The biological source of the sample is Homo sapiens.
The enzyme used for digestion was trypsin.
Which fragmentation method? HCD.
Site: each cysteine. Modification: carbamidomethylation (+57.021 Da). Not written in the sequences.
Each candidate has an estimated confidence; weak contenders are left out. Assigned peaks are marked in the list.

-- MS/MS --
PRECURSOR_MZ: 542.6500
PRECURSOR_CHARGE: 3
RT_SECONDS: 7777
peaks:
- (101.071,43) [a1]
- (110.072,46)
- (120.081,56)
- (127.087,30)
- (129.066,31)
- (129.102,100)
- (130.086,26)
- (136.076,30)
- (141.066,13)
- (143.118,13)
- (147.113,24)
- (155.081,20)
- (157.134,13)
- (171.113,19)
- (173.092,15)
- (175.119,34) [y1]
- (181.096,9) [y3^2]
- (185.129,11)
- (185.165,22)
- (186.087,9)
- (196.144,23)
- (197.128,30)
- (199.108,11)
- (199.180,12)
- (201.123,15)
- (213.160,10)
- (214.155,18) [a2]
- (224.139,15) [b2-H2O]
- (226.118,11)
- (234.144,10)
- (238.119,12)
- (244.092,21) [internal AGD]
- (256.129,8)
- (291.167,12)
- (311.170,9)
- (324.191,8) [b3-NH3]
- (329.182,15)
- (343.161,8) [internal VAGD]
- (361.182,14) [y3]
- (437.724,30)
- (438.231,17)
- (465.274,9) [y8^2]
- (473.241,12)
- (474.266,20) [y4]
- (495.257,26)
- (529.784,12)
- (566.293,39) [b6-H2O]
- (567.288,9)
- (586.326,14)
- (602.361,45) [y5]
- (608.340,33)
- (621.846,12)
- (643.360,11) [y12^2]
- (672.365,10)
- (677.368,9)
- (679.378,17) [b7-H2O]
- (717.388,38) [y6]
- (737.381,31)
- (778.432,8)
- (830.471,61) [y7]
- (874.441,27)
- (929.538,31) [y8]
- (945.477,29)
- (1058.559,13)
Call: QLVAGDIVLDKLGER
Certainty: very likely
PTMs: none
Molecular formula: C71H124N20O23
Share of listed intensity explained: 32%
Bond coverage: 8 of 14
Source protein: AFG2-interacting ribosome maturation factor (AIRIM, Q9NX04)
Position in protein: 77-91
Order not shown by the fragments: Q1-V3, A4-I7, G13-E14